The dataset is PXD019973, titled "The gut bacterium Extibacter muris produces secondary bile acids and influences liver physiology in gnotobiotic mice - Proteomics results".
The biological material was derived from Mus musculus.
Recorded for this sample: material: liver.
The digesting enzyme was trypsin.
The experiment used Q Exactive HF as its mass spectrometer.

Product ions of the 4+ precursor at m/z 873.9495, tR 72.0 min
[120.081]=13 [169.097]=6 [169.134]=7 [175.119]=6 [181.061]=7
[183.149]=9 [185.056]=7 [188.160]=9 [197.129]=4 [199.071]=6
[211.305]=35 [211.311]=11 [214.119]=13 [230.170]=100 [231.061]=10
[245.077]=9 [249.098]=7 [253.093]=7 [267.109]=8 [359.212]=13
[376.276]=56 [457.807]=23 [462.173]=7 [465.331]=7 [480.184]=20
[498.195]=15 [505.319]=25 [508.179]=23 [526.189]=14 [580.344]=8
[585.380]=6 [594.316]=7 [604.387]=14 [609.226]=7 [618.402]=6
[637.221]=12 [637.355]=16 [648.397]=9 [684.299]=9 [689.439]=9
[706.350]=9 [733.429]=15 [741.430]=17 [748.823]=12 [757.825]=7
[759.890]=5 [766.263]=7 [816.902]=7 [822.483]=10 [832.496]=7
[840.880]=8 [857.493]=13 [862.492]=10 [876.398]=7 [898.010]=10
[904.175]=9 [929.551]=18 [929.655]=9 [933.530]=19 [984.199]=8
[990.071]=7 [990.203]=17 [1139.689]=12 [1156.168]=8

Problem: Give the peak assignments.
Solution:
ion	m/z
internal PV-CO	169.13
internal PV	197.13
b2-H2O	199.07
tag ion	230.17
internal ED	245.08
internal HE-H2O	249.10
internal DH	253.09
internal HE	267.11
y1	376.28
a5	498.20
y2	505.32
b5-H2O	508.18
b5	526.19
y3	604.39
b6-H2O	637.22
y9++	648.40
b10-H2O++	684.30
y4	733.43
y11++	741.43
b11-H2O++	748.82
b11++	757.83
b7-H2O	766.26
y18+++	822.48
y5	832.50
b13-H2O++	840.88
y13++	862.49
b14-H2O++	876.40
y14++	898.01
y6	929.55
y15++	933.53
y16++	990.07
y8	1139.69

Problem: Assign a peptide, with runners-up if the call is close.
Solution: ESGDHEEEDK[TMT6plex]EIAALEGERPLPVEVEK[TMT6plex] [near certain]

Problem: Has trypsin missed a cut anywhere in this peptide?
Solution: Cleavage did not occur after K10; the total is 1.

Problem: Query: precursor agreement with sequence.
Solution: We calculate m/z 873.9491, so the error is +0.4 ppm.

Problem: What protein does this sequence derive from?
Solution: Hepatoma-derived growth factor (Hdgf, P51859), residues 171 to 197.

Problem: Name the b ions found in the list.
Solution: b5 and b11.